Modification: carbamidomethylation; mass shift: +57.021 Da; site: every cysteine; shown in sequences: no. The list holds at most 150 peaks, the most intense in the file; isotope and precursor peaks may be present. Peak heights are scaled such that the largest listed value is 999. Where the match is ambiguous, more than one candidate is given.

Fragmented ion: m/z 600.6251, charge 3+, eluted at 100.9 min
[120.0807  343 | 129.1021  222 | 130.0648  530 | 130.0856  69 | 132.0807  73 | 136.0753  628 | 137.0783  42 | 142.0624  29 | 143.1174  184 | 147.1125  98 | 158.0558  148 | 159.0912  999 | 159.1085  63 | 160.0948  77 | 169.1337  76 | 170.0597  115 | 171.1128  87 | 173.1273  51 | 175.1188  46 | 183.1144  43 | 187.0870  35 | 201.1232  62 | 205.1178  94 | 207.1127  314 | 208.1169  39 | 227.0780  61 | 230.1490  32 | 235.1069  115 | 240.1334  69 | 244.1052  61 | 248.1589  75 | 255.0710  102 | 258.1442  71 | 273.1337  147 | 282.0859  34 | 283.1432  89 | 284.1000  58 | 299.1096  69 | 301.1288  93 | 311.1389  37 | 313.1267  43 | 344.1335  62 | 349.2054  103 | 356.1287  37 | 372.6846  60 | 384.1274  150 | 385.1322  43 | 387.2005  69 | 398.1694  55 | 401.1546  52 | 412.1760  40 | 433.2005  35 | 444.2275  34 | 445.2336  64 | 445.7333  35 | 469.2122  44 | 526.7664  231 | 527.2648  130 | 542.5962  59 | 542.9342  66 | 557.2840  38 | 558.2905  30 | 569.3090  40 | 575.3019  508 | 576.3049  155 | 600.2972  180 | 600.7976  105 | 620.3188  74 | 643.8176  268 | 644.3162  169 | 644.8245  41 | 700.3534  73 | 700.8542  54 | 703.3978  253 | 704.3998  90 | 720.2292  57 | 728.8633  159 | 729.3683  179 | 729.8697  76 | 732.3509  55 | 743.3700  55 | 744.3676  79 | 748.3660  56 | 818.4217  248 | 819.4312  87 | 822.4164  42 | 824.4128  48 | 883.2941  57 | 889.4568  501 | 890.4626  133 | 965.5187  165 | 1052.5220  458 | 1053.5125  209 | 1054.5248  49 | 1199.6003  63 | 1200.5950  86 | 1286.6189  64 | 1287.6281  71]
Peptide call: [+43.0058]-NWGLSFYADKPETTK
P(correct): 0.85
Mods: carbamylation on the N-terminus
Formula: C82H118N20O26
Matched intensity: 71%
Backbone bonds with an ion: 13 of 14
Protein: Alpha-1-acid glycoprotein 2 (ORM2, P19652)
Annotation: 147.11 y1, 248.16 y2, 349.21 y3, 575.30 y5, 703.40 y6, 818.42 y7, 889.46 y8, 445.23 y8++, 1052.52 y9, 526.77 y9++, 1199.60 y10, 1286.62 y11, 643.82 y11++, 700.35 y12++, 728.86 y13++, 158.06 b1, 344.13 b2, 401.15 b3, 129.10 y1-H2O, 130.09 y1-NH3, 230.15 y2-H2O, 557.28 y5-H2O, 384.13 b3-NH3, 143.12 internal GL-CO, 171.11 internal GL, 173.13 internal LS-CO, 201.12 internal LS, 207.11 internal SF-CO, 235.11 internal SF, 240.13 internal GLS-H2O, 244.11 internal WG, 258.14 internal GLS, 283.14 internal FY-CO, 311.14 internal FY, 398.17 internal SFY, 120.08 imm F, 136.08 imm Y, 159.09 imm W, 137.08 imm Y iso1, 160.09 imm W iso1, 208.12 internal SF-CO iso1, 385.13 b3-NH3 iso1, 445.73 y8++ iso1, 527.26 y9++ iso1, 576.30 y5 iso1, 644.32 y11++ iso1, 700.85 y12++ iso1, 704.40 y6 iso1, 729.37 y13++ iso1, 729.87 y13++ iso2, 819.43 y7 iso1, 890.46 y8 iso1, 1200.60 y10 iso1, 1287.63 y11 iso1

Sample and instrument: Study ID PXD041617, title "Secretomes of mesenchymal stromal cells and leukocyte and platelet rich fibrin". The sample derives from Homo sapiens. Recorded for this sample: material: L-PRF conditioned medium; extract: conditioned medium, 3 kDa ultrafiltration. Proteins were cut into peptides with trypsin. Measured on LTQ Orbitrap Elite (HCD).